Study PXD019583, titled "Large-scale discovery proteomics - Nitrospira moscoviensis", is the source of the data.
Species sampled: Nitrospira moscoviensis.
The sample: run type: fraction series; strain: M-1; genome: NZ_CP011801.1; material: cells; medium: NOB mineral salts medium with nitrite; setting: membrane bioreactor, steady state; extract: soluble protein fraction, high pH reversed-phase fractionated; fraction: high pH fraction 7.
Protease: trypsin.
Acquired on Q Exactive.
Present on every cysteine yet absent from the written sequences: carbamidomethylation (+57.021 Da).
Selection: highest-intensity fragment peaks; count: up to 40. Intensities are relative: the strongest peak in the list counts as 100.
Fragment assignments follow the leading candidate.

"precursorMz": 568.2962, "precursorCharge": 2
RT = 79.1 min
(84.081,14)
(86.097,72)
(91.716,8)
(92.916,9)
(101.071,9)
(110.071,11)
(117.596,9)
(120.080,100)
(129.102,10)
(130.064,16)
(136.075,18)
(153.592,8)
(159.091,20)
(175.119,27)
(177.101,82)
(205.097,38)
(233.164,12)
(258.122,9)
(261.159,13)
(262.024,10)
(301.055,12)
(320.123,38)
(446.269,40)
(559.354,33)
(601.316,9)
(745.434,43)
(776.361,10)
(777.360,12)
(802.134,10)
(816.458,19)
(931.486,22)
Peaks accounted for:
* 175.119 = y1
* 446.269 = y4
* 559.354 = y5
* 745.434 = y6
* 816.458 = y7
* 931.486 = y8
* 205.097 = b2
* 320.123 = b3
* 177.101 = a2
* 258.122 = int. AW
* 86.097 = imm(L/I)
* 120.080 = imm(F)
* 159.091 = imm(W)
ID: GFDAWITGIR, confident, 99%
Modifications: none
Theoretical neutral mass: 1134.5822 Da
Precursor error: -3.8 ppm
Intensity explained: 73%
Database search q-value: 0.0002
Source protein: Adenosine 5'-phosphosulfate reductase (cysH, A0A0K2G739)
Taxon: Nitrospira moscoviensis